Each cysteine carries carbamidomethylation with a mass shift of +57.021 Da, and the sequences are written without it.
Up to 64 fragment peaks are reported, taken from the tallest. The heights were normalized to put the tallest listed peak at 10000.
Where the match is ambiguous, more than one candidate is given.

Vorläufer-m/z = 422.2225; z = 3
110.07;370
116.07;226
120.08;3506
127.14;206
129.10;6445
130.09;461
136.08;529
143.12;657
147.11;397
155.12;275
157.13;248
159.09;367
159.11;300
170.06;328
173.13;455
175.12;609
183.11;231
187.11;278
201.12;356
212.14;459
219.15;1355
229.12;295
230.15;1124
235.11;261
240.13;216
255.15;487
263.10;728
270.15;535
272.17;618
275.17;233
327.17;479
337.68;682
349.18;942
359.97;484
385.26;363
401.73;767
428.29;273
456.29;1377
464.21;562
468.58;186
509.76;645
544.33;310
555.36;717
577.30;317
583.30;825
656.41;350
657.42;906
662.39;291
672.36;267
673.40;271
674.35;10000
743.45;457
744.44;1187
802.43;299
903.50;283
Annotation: 175.12: y1 +R | 349.18: y3 +SS | 464.21: y4 +D | 577.30: y5 +L | 674.35: y6 +P | 337.68: y6²⁺ | 401.73: y7²⁺ +K | 509.76: y9²⁺ +DT | 583.30: y10²⁺ +F | 219.15: a2 | 201.12: internal LD-CO | 212.14: internal TK-H2O | 229.12: internal LD | 230.15: internal TK | 235.11: internal FD-CO | 263.10: internal FD | 120.08: Imm-F
ID: VFDTKPLDSSR (very strong, 99%)
PTMs: none | Error: -0.2 ppm | Intensity explained: 51% | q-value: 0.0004 | Protein: Cytochrome c oxidase subunit 4, mitochondrial (COX4, P04037) | Location: 80-90 | Organism: Saccharomyces cerevisiae | Peptide ends: one end was not made by the enzyme

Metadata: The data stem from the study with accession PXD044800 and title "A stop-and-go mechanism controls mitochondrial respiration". Taxonomy: Saccharomyces cerevisiae. Sample conditions: material: mitochondria. Digestion of the proteins employed trypsin. Spectra were acquired on Orbitrap Exploris 480.